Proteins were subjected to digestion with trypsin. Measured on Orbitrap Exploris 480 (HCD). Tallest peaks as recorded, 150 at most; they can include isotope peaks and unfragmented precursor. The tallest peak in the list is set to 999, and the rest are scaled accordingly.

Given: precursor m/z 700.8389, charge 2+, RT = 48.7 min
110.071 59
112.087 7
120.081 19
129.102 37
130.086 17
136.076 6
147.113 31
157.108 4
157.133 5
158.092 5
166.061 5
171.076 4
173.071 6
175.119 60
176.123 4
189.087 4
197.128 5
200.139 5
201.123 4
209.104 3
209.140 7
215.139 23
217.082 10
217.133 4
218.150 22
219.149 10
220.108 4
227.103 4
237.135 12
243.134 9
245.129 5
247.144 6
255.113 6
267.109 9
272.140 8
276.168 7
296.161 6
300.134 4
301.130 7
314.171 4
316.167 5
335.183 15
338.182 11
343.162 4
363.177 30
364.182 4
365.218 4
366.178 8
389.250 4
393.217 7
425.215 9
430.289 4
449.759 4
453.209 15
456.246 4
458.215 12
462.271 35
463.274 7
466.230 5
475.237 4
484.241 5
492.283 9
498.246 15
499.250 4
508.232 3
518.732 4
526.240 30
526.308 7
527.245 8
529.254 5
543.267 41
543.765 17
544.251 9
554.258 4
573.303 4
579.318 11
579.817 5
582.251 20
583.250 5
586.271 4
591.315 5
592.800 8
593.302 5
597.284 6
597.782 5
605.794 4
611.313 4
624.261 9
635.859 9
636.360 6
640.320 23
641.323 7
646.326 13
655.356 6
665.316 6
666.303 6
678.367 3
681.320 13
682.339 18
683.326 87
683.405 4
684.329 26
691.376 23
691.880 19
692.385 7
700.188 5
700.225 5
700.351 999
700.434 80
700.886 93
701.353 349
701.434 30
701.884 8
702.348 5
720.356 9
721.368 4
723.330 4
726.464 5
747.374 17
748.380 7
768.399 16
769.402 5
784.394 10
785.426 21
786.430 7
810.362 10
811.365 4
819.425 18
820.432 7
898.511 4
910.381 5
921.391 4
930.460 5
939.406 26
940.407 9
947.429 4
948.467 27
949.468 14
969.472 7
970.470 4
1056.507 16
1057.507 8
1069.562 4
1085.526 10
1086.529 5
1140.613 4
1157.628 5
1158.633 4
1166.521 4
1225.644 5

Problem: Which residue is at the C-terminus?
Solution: K (lysine).

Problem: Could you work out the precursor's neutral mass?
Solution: 1399.663 Da. Working: subtract the proton mass 1.00728 from the m/z, then multiply by 2.

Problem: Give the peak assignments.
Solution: 147.113 y1 +K, 218.150 y2 +A, 365.218 y3 +F, 462.271 y4 +P, 591.315 y5 +E, 720.356 y6 +E, 819.425 y7 +V, 948.467 y8 +E, 1085.526 y9 +H, 543.267 y9^2, 592.800 y10^2 +V, 217.082 b2 +TD, 453.209 b4 +VH, 582.251 b5 +E, 681.320 b6 +V, 810.362 b7 +E, 939.406 b8 +E, 518.732 b9^2 +P, 129.102 y1-H2O, 130.086 y1-NH3, 200.139 y2-H2O, 201.123 y2-NH3, 573.303 y5-H2O, 930.460 y8-H2O, 921.391 b8-H2O, 189.087 a2, 425.215 a4, 554.258 a5, 316.167 internal-PFA, 366.178 internal-VHE, 110.071 imm. H, 120.081 imm. F, 463.274 y4 iso1, 543.765 y9^2 iso1, 583.250 b5 iso1, 593.302 y10^2 iso1, 811.365 b7 iso1, 820.432 y7 iso1, 940.407 b8 iso1, 949.468 y8 iso1, 1086.529 y9 iso1

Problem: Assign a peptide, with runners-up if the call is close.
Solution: TDVHEVEEPFAK
ID confidence: 0.99

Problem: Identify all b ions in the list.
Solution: b2, b4, b5, b6, b7, b8 and b9.

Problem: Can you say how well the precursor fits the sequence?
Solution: With a calculated m/z of 700.8383, the error comes to +0.9 ppm.

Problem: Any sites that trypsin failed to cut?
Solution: There are none.

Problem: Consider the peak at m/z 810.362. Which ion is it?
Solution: Ion b7 is the peak at m/z 810.362: the first 7 residues (TDVHEVE), charge 1+.